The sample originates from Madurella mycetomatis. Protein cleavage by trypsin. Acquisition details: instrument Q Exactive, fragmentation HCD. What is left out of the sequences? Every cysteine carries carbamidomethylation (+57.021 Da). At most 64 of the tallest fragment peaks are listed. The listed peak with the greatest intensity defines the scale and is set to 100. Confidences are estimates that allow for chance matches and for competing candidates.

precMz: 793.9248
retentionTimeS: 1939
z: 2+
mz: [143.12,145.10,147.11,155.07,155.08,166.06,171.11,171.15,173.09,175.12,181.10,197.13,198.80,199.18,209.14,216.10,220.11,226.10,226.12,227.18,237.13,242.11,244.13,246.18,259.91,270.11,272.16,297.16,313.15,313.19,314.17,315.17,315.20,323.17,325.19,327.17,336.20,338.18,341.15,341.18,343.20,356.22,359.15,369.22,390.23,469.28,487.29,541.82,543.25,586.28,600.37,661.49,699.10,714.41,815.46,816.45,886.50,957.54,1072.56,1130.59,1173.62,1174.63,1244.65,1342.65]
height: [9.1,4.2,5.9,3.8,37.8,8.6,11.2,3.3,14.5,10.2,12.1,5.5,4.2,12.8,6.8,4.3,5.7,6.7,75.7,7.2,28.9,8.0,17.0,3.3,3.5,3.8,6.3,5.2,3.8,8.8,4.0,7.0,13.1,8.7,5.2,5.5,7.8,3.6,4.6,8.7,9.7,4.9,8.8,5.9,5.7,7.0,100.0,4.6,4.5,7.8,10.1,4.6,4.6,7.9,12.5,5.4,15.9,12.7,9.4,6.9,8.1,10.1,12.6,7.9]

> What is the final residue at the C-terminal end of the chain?
Lysine (K).

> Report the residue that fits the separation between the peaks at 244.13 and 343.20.
Gap 99.07: valine (V), residue mass 99.07.

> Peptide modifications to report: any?
No modification to report.

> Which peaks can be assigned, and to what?
m/z 143.12: int AV-CO
m/z 145.10: a2
m/z 147.11: y1
m/z 155.08: b2-H2O
m/z 171.11: int AV
m/z 173.09: b2
m/z 216.10: int TN
m/z 226.12: b3-H2O
m/z 242.11: int PGS
m/z 244.13: b3
m/z 246.18: y2
m/z 272.16: int TAV
m/z 315.20: y3-H2O
m/z 325.19: b4-H2O
m/z 341.18: int PGSV
m/z 343.20: b4
m/z 359.15: int ATDA
m/z 390.23: y4
m/z 469.28: y5-H2O
m/z 487.29: y5
m/z 600.37: y6
m/z 714.41: y7
m/z 815.46: y8
m/z 886.50: y9
m/z 957.54: y10
m/z 1072.56: y11
m/z 1173.62: y12
m/z 1174.63: y12 iso1
m/z 1244.65: y13

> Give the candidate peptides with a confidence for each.
ATAVATDAATNLPGSVK (secure, 99%)